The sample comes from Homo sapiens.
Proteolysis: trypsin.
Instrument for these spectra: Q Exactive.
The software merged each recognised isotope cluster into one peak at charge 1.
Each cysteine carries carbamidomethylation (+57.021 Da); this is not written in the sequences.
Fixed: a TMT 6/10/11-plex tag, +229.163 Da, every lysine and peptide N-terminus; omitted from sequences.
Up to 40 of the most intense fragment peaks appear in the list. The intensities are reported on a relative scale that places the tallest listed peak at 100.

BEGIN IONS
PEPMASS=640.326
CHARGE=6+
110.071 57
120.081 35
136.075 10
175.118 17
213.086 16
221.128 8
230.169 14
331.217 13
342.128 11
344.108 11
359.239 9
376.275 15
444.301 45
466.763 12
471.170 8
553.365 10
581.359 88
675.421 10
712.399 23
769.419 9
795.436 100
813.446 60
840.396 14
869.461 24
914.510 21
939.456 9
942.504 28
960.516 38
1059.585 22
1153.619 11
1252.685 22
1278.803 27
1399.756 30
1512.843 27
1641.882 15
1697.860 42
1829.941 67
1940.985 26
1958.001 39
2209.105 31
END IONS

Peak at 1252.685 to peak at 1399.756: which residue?
The difference is 147.071, which corresponds to phenylalanine (F), residue mass 147.068.

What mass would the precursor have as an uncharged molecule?
That works out to 3835.912 Da: (m/z − 1.00728) × 6.

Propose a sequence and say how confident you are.
TIHMTFVPDEEVGGHQGMELFVQRPEFHALR, probability 99%

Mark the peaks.
y1 175.118, y3 359.239, y7 869.461, y9 1153.619, y10 1252.685, y11 1399.756, y12 1512.843, y13 1641.882, y15 1829.941, y16 1958.001, y19 2209.105, b1 331.217, b2 444.301, b3 581.359, b4 712.399, b5 813.446, b6 960.516, b7 1059.585, y16-NH3 1940.985, b5-H2O 795.436, b6-H2O 942.504, a3 553.365, internal PD 213.086, internal PDE 342.128, internal PDEE 471.170, imm(H) 110.071, imm(F) 120.081, cleaved tag 230.169

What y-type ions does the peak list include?
y1, y3, y7, y9, y10, y11, y12, y13, y15, y16 and y19.

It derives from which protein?
Aminoacylase-1 (ACY1, Q03154), residues 138 to 168.

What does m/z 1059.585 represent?
m/z: 1059.585 | Ion: b7 | Description: the first 7 residues (TIHMTFV), charge 1+

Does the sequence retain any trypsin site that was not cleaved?
It has none.